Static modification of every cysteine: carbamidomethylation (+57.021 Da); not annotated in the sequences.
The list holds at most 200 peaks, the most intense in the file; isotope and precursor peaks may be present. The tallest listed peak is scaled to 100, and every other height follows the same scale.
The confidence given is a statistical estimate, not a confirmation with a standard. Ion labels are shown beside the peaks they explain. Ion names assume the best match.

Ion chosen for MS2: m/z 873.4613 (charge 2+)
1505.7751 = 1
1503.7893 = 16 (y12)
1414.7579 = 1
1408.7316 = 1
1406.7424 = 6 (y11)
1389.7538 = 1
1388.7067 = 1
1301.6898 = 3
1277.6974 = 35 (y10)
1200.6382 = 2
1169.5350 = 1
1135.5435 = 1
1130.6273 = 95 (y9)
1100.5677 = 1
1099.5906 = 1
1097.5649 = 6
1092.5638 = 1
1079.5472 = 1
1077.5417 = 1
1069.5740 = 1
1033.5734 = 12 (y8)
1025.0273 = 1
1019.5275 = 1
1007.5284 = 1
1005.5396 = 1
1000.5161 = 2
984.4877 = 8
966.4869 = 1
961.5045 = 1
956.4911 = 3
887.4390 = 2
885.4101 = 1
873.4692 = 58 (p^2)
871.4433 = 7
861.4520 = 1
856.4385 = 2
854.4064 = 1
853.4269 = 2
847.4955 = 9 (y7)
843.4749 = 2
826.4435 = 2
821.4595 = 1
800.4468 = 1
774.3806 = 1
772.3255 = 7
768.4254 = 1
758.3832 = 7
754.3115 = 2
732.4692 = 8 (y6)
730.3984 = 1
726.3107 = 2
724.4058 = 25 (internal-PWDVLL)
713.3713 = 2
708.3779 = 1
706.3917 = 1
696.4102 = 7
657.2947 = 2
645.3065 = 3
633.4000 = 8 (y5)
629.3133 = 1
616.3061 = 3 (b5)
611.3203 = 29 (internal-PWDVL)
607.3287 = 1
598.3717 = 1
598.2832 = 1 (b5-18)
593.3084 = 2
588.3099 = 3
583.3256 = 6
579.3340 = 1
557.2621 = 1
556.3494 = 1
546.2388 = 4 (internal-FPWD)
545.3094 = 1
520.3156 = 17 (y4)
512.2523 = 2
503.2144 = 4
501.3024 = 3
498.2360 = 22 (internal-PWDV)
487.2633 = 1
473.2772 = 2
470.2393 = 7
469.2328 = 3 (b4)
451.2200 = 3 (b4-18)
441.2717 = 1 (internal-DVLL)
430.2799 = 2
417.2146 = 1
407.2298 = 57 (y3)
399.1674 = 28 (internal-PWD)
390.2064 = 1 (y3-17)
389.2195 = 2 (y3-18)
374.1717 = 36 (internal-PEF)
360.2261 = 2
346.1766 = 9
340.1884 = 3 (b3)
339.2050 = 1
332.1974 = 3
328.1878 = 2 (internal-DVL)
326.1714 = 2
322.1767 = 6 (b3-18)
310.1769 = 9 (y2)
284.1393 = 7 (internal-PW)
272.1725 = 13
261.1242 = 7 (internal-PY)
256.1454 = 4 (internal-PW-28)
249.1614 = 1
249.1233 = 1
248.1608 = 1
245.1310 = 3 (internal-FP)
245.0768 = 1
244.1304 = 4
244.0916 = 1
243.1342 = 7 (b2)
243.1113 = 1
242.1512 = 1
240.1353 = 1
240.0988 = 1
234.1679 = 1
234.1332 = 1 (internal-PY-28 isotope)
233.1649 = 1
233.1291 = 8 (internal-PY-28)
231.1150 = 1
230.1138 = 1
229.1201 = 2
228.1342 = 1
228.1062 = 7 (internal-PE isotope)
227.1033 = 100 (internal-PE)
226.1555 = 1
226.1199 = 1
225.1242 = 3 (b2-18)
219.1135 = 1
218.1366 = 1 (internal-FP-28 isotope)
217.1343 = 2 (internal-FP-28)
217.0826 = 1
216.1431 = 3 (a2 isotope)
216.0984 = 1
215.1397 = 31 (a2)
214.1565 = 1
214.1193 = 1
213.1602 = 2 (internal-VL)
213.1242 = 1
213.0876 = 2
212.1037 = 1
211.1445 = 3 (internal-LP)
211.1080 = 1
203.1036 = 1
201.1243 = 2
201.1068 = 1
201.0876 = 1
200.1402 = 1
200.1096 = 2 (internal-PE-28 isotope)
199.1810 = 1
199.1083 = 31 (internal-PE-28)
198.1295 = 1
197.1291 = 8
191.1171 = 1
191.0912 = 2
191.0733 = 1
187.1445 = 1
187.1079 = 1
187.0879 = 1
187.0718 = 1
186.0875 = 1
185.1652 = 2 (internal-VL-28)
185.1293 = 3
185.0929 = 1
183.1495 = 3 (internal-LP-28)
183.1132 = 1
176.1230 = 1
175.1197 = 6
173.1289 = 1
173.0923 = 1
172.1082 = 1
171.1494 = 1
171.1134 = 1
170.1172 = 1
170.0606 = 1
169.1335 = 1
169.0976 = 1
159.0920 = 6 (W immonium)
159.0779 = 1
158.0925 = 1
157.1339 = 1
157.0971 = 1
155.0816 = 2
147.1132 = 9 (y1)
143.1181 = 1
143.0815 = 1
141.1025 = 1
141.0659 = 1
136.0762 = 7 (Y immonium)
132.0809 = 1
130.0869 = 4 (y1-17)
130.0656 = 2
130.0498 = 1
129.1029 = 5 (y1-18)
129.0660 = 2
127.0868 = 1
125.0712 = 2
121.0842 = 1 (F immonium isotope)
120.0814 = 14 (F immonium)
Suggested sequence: ELPEFPWDVLLPYK
Match confidence: 0.99
Alternative assignments: none
Modifications: none
Chemical formula: C87H124N16O22
Monoisotopic mass: 1744.9076 Da
Backbone bonds with an ion: 12 of 13
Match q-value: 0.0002
Source protein: LL-diaminopimelate aminotransferase (dapL1, A0ABY3YSN7)
Position in protein: 3-16
Organism: Streptomyces rimosus
Stretches of unproven order: E1-L2

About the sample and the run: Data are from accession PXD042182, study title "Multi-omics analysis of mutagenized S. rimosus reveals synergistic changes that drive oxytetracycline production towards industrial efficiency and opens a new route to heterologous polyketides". Sample species: Streptomyces rimosus subsp. rimosus. Sample conditions: material: cells. The protease here was trypsin. Source instrument: Q Exactive HF. Fragments with a clear isotope pattern were recalculated as singly charged ions.